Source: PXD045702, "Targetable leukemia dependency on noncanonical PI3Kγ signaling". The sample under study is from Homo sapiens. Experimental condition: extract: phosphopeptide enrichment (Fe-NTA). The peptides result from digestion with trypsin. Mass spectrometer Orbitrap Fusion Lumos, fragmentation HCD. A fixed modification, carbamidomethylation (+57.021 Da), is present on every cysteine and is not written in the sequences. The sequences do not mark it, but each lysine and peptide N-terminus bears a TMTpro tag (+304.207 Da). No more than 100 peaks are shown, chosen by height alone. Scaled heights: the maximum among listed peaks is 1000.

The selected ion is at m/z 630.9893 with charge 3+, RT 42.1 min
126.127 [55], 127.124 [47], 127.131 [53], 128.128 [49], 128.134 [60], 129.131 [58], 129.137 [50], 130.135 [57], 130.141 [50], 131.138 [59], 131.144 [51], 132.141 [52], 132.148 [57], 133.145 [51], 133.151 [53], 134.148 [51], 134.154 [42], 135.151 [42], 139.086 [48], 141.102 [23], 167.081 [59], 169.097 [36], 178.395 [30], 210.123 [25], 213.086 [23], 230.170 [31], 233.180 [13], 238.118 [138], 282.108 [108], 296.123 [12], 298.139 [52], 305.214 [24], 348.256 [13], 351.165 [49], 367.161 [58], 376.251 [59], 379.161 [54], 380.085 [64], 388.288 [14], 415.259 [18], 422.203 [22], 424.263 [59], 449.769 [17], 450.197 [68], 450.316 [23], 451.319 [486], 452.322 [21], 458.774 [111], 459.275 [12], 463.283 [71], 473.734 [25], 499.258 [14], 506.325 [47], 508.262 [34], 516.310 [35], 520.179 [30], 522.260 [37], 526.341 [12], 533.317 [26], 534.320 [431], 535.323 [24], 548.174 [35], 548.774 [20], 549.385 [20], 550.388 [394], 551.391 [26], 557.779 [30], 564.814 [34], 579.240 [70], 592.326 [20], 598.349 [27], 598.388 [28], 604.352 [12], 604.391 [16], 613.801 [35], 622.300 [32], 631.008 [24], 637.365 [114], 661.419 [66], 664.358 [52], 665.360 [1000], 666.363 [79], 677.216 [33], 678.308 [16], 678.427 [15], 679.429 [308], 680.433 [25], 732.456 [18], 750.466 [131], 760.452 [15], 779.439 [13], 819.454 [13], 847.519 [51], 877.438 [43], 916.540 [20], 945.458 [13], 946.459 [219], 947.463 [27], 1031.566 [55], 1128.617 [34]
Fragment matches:
451.319 → y1
550.388 → y2
679.429 → y3
750.466 → y4
847.519 → y5
424.263 → y5 2+
613.801 → y8 2+
376.251 → b1
463.283 → b2
534.320 → b3
665.360 → b4
877.438 → b6
661.419 → y3-H2O
732.456 → y4-H2O
415.259 → y5-H2O 2+
916.540 → y6-H3PO4
458.774 → y6-H3PO4 2+
1031.566 → y7-H3PO4
1128.617 → y8-H3PO4
564.814 → y8-H3PO4 2+
516.310 → b3-H2O
946.459 → b7-H3PO4
348.256 → a1
506.325 → a3
637.365 → a4
141.102 → internal-PA-CO
169.097 → internal-PA
213.086 → internal-PD
298.139 → internal-PAE
380.085 → internal-PDS[Phospho]
548.174 → internal-PDS[Phospho]PA
677.216 → internal-PDS[Phospho]PAE
305.214 → intact tag
126.127 → tag reporter
127.124 → tag reporter
127.131 → tag reporter
128.128 → tag reporter
128.134 → tag reporter
129.131 → tag reporter
129.137 → tag reporter
130.135 → tag reporter
130.141 → tag reporter
131.138 → tag reporter
131.144 → tag reporter
132.141 → tag reporter
132.148 → tag reporter
133.145 → tag reporter
133.151 → tag reporter
134.148 → tag reporter
134.154 → tag reporter
135.151 → tag reporter
452.322 → y1 isotope
459.275 → y6-H3PO4 2+ isotope
535.323 → b3 isotope
551.391 → y2 isotope
666.363 → b4 isotope
680.433 → y3 isotope
947.463 → b7-H3PO4 isotope
Proposed peptide: ASAMPDS[Phospho]PAEVK [0.99]
Formula: C66[13C]14H134N15[15N]4O28PS
Theoretical neutral mass: 1889.9455 Da
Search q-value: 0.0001
From protein: Protein CBFA2T3 (CBFA2T3, O75081)
Organism: Homo sapiens